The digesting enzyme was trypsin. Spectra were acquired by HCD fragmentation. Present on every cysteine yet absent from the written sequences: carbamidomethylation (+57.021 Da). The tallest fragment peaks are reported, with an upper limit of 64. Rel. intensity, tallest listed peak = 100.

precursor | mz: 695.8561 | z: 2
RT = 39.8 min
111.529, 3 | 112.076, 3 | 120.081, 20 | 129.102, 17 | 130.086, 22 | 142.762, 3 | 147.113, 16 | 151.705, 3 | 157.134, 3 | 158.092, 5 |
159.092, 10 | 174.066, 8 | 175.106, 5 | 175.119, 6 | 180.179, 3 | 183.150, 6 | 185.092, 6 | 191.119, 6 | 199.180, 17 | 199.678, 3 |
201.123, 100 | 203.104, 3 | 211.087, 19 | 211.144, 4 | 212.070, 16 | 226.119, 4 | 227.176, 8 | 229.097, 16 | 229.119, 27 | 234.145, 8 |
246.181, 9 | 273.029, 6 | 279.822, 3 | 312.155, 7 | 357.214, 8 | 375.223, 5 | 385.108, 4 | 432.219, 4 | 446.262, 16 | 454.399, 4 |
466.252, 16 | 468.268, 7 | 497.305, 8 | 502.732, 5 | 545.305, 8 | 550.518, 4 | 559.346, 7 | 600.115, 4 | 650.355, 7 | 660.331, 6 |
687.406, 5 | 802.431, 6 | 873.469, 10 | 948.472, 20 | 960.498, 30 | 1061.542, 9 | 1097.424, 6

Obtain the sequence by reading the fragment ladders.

Precursor m/z 695.8561 at 2+ works out to 1389.698 Da neutral mass.

From a start of water plus a proton (19.018), the y ions read from the C-terminal end:
y1 147.113: +128.095 = K
y2 246.181: +99.068 = V
y3 375.223: +129.042 = E
y4 446.262: +71.039 = A
y5 559.346: +113.084 = L/I
y6 687.406: +128.060 = Q
y7 802.431: +115.025 = D
y8 873.469: +71.038 = A
y9 960.498: +87.029 = S
y10 1061.542: +101.044 = T
Subtract the last y ion from the whole peptide (MH+): 329.16 = an unresolved gap

The steps fix (329.16 Da)TSADQLAEVK, where a mass stands for residues that they leave open. Mass does not tell L from I, so L stands for either.

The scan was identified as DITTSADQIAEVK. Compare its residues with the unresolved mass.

- DIT: calculated 329.159, observed 329.16
The peptide's calculated mass is 1389.699 Da.

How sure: 0.99
Annotation: 147.113 is y1 +K | 246.181 is y2 +V | 375.223 is y3 +E | 446.262 is y4 +A | 559.346 is y5 +I | 687.406 is y6 +Q | 802.431 is y7 +D | 873.469 is y8 +A | 960.498 is y9 +S | 1061.542 is y10 +T | 229.119 is b2 +DI | 129.102 is y1-H2O | 130.086 is y1-NH3 | 357.214 is y3-H2O | 312.155 is b3-H2O | 201.123 is a2 | 175.106 is int. TT-CO | 185.092 is int. TT-H2O | 203.104 is int. TT